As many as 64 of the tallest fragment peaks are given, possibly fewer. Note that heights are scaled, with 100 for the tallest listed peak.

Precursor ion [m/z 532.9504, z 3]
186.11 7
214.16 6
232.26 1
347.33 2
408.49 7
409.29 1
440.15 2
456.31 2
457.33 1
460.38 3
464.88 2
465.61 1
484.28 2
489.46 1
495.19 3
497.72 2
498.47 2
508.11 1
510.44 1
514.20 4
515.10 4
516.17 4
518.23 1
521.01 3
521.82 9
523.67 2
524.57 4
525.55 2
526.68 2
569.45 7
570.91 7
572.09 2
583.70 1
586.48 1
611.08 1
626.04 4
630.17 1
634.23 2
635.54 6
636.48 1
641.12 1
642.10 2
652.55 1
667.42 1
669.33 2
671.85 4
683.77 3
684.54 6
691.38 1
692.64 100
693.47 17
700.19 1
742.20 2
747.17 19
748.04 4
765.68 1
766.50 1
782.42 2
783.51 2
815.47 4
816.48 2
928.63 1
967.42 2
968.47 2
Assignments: y7 (815.47), y7 2+ (408.49), y10 2+ (570.91), y11 2+ (635.54), y12 2+ (692.64), b2 (214.16), b6 (669.33), a2 (186.11), y7 isotope (816.48)
Assignment: NVNELVIPFSAEHK
How sure: 99%
PTMs: none
Elemental formula: C72H113N19O22
Calculated mass: 1595.8308 Da
Intensity explained: 48%
Bonds covered: 5 of 13
Observed mass: 1595.829 Da

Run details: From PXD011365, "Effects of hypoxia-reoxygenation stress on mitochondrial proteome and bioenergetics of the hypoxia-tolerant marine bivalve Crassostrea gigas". The sample under study is from Magallana gigas. Protease: trypsin. Fragment m/z values are accurate only to about 0.5.